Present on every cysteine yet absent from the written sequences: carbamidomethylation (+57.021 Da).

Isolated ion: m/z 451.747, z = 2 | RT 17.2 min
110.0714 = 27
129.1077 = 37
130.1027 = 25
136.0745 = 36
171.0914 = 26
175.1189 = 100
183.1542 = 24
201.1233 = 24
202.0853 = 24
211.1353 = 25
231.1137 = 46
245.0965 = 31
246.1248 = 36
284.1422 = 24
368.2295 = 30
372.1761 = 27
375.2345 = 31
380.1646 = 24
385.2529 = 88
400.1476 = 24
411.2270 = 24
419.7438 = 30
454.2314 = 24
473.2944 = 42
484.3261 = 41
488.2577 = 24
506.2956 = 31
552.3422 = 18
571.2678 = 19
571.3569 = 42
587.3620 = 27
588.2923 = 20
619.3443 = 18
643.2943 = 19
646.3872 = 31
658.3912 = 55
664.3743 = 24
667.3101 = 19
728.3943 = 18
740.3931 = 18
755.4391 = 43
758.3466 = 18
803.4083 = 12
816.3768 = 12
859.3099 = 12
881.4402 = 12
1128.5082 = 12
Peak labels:
175.1189,y1 +R
385.2529,y3 +PL
484.3261,y4 +V
571.3569,y5 +S
658.3912,y6 +S
755.4391,y7 +P
245.0965,b2 +M[+15.9949]P
368.2295,y3-NH3
454.2314,b5-CH4SO
419.7438,precursor-CH4SO++
Putative peptide: M[+15.9949]PSSVPLR (probable)
Mods: oxidation on M1; Molecular formula: C38H67N11O12S; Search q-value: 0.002; Precursor neutral mass: 901.479 Da; Order not fixed by the main ion series: P6-L7

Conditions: The sample under study is from Mus musculus. The study seeks interaction partners of the testis serine protease PRSS37. GFP immunoprecipitations from testis lysates of PRSS37-EGFP knock-in heterozygous mice (three) were compared with those from pAcr-EGFP transgenic mice (three), which served as negative controls for nonspecific binding to anti-GFP beads. Digestion: trypsin. Instrument: TripleTOF 5600.